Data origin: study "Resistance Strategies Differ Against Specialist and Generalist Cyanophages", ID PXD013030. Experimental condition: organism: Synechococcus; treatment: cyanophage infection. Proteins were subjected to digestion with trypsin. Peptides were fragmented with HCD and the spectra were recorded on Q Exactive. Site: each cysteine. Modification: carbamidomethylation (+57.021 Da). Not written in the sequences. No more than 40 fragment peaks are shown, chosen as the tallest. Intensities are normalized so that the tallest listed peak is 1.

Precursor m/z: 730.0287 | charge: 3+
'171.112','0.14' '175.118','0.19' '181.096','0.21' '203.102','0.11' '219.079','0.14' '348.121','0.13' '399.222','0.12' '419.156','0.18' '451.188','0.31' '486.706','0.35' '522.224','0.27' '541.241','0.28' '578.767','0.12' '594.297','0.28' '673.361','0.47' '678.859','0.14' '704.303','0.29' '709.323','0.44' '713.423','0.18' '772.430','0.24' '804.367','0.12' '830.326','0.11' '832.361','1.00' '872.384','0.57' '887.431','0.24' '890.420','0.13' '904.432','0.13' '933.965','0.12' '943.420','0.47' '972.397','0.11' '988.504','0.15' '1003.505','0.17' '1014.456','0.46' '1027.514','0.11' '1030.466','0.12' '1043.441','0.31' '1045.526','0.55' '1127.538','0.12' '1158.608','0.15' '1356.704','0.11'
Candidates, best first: {"M(+15.99)PS(-18.01)AVGYQPTLGTDVGALQER": 0.35}
Neutral mass: 2187.064 Da
Ion assignments:
* 175.118 = y1
* 181.096 = b2-CH4SO
* 541.241 = b6
* 673.361 = y6
* 678.859 = y13++
* 704.303 = b7
* 772.430 = y7
* 804.367 = a8
* 832.361 = b8
* 988.504 = y9
* 1027.514 = y10-H2O
* 1030.466 = b10
* 1045.526 = y10
* 1158.608 = y11
* 1356.704 = y13